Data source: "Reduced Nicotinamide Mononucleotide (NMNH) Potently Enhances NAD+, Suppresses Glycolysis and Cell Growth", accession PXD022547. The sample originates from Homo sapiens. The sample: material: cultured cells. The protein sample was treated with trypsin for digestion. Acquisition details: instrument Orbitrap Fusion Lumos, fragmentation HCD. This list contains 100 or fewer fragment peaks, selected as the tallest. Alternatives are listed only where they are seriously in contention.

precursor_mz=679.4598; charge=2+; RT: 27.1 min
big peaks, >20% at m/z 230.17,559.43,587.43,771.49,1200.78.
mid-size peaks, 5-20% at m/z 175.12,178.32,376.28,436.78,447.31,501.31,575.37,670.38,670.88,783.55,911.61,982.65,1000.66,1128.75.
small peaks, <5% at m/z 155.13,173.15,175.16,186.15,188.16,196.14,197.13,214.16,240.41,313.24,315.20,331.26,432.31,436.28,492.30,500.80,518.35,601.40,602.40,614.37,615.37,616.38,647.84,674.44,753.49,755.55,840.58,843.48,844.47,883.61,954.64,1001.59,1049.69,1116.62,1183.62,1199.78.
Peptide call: [+229.1629]-K[+229.1629]PVGAAK[+229.1629], secure, 99%
Molecular formula: C54[13C]12H115N12[15N]3O14
Precursor mass error: -0.8 ppm
Bonds covered: 6 of 6
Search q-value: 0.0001
From protein: Histone H1.2 (H1-2, P16403)
Position in protein: 130-136
Taxon: Homo sapiens
Matched peaks:
771.49,y6
587.43,b1
230.17,tag ion
559.43,a1
575.37,y4
376.28,y1
447.31,y2
911.61,b5
982.65,b6
783.55,b3
197.13,PV internal
518.35,y3
883.61,a5
840.58,b4
755.55,a3
674.44,y5